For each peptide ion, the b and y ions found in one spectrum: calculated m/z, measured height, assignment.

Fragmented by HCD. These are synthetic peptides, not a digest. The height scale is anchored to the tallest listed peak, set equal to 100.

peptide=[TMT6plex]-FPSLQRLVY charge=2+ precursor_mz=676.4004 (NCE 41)
182.081; 6 "y1+"
281.150; 2 "y2+"
377.239; 71 "b1+"
474.291; 4 "b2+"
479.787; 40 "b6++"
536.329; 9 "b7++"
550.335; 8 "y4+"
561.323; 50 "b3+"
585.863; 5 "b8++"
674.407; 49 "b4+"
678.393; 25 "y5+"
791.477; 7 "y6+"
802.466; 22 "b5+"
878.509; 13 "y7+"
958.567; 9 "b6+"
975.562; 100 "y8+"

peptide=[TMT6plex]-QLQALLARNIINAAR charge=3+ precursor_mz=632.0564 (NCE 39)
175.119; 100 "y1+"
358.229; 33 "b1+"
431.236; 11 "y4+"
471.313; 22 "b2+"
544.320; 22 "y5+"
562.361; 22 "b8++"
599.371; 22 "b3+"
619.383; 33 "b9++"
648.399; 11 "y12++"
657.404; 11 "y6+"
670.409; 56 "b4+"
675.925; 33 "b10++"
712.428; 11 "y13++"
732.467; 22 "b11++"
768.970; 22 "y14++"
771.447; 22 "y7+"
783.493; 33 "b5+"
789.488; 44 "b12++"
825.007; 22 "b13++"
860.525; 22 "b14++"

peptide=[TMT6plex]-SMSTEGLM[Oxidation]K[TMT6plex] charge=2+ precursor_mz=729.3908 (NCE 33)
317.202; 76 "b1+"
376.276; 86 "y1+"
448.243; 49 "b2+"
523.311; 17 "y2+"
535.275; 42 "b3+"
636.322; 37 "b4+"
693.417; 41 "y4+"
765.365; 100 "b5+"
822.386; 52 "b6+"
923.507; 17 "y6+"
935.471; 66 "b7+"
1010.539; 20 "y7+"
1082.506; 17 "b8+"
1141.579; 18 "y8+"

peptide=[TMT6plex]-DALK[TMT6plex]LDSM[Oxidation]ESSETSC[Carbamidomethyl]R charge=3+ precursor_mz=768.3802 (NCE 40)
175.119; 36 "y1+"
335.150; 9 "y2+"
345.197; 57 "b1+"
416.234; 38 "b2+"
422.182; 12 "y3+"
443.792; 30 "b4++"
500.334; 21 "b5++"
523.229; 31 "y4+"
529.318; 26 "b3+"
557.847; 100 "b6++"
601.363; 14 "b7++"
652.272; 8 "y5+"
674.881; 2 "b8++"
739.304; 12 "y6+"
826.336; 21 "y7+"
955.379; 10 "y8+"

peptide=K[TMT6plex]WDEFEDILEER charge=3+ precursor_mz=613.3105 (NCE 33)
175.119; 26 "y1+"
304.162; 30 "y2+"
433.204; 30 "y3+"
544.344; 34 "b2+"
546.288; 60 "y4+"
659.372; 100 "y5+"
774.399; 70 "y6+"
788.414; 80 "b4+"
903.442; 56 "y7+"
935.482; 6 "b5+"
1050.510; 27 "y8+"
1179.552; 17 "y9+"

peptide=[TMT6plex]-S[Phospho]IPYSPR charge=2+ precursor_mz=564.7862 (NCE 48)
175.119; 100 "y1+"
272.172; 92 "y2+"
310.164; 6 "y5++"
359.204; 27 "y3+"
397.169; 52 "b1+"
510.253; 7 "b2+"
522.267; 18 "y4+"
619.320; 91 "y5+"
732.404; 19 "y6+"

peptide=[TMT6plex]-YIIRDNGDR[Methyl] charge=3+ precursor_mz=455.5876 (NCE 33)
189.135; 81 "y1+"
304.162; 4 "y2+"
361.183; 13 "y3+"
388.255; 14 "b4++"
393.234; 21 "b1+"
430.223; 8 "y7++"
445.768; 44 "b5++"
475.226; 39 "y4+"
486.765; 12 "y8++"
502.790; 6 "b6++"
506.318; 62 "b2+"
531.301; 8 "b7++"
588.814; 100 "b8++"
590.253; 36 "y5+"
619.402; 17 "b3+"

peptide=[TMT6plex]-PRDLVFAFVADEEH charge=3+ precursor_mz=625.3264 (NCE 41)
156.077; 100 "y1+"
242.166; 2 "b2++"
285.119; 7 "y2+"
299.679; 29 "b3++"
356.221; 9 "b4++"
405.755; 12 "b5++"
414.162; 3 "y3+"
479.290; 26 "b6++"
483.324; 1 "b2+"
514.808; 49 "b7++"
529.189; 4 "y4+"
588.342; 31 "b8++"
598.351; 6 "b3+"
600.226; 8 "y5+"
637.877; 9 "b9++"
673.395; 3 "b10++"
699.294; 3 "y6+"
711.435; 5 "b4+"
730.909; 11 "b11++"
810.503; 8 "b5+"
846.363; 1 "y7+"
957.572; 8 "b6+"
1028.609; 16 "b7+"
1175.677; 8 "b8+"

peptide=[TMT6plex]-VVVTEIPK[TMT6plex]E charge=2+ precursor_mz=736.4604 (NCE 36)
329.239; 53 "b1+"
428.307; 43 "b2+"
527.375; 21 "b3+"
602.371; 100 "y3+"
628.423; 13 "b4+"
662.934; 7 "b8++"
715.455; 24 "y4+"
757.466; 43 "b5+"
844.498; 6 "y5+"
870.550; 23 "b6+"
945.545; 17 "y6+"
1044.614; 14 "y7+"
1143.682; 13 "y8+"

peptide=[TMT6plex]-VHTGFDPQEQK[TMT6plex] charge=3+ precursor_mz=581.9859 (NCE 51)
233.652; 40 "b2++"
284.176; 12 "b3++"
312.687; 19 "b4++"
329.239; 100 "b1+"
376.276; 48 "y1+"
386.221; 1 "b5++"
443.735; 8 "b6++"
466.298; 52 "b2+"
504.334; 26 "y2+"
567.345; 9 "b3+"
624.367; 14 "b4+"
633.377; 18 "y3+"
761.435; 4 "y4+"
771.435; 3 "b5+"
858.488; 3 "y5+"
886.462; 6 "b6+"

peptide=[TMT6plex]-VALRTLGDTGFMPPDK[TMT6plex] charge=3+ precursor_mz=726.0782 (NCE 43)
294.681; 22 "y3++"
329.239; 18 "b1+"
335.234; 4 "b4++"
343.208; 22 "y4++"
376.276; 100 "y1+"
385.758; 3 "b5++"
400.276; 15 "b2+"
470.811; 2 "b7++"
491.303; 22 "y2+"
513.360; 9 "b3+"
528.324; 43 "b8++"
578.848; 4 "b9++"
588.355; 65 "y3+"
607.359; 25 "b10++"
669.461; 2 "b4+"
680.893; 16 "b11++"
685.408; 50 "y4+"
746.413; 5 "b12++"
816.449; 4 "y5+"
1055.641; 14 "b8+"
1213.710; 5 "b10+"
1360.779; 3 "b11+"
1491.819; 1 "b12+"

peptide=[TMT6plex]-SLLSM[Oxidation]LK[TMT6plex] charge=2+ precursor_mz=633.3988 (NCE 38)
317.202; 97 "b1+"
376.276; 73 "y1+"
430.286; 100 "b2+"
489.360; 37 "y2+"
543.370; 73 "b3+"
630.402; 38 "b4+"
636.395; 5 "y3+"
723.427; 10 "y4+"
777.438; 5 "b5+"
836.511; 5 "y5+"
890.522; 3 "b6+"
949.595; 2 "y6+"

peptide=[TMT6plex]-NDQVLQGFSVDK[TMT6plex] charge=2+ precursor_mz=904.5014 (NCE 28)
344.213; 9 "b1+"
376.276; 100 "y1+"
459.240; 58 "b2+"
491.303; 19 "y2+"
587.299; 21 "b3+"
590.371; 5 "y3+"
677.403; 21 "y4+"
686.367; 40 "b4+"
799.451; 35 "b5+"
824.472; 8 "y5+"
881.493; 37 "y6+"
927.510; 35 "b6+"
984.531; 8 "b7+"
1009.552; 22 "y7+"
1122.636; 27 "y8+"
1131.600; 12 "b8+"
1218.632; 3 "b9+"
1221.704; 8 "y9+"
1349.763; 30 "y10+"
1432.727; 38 "b11+"
1464.790; 6 "y11+"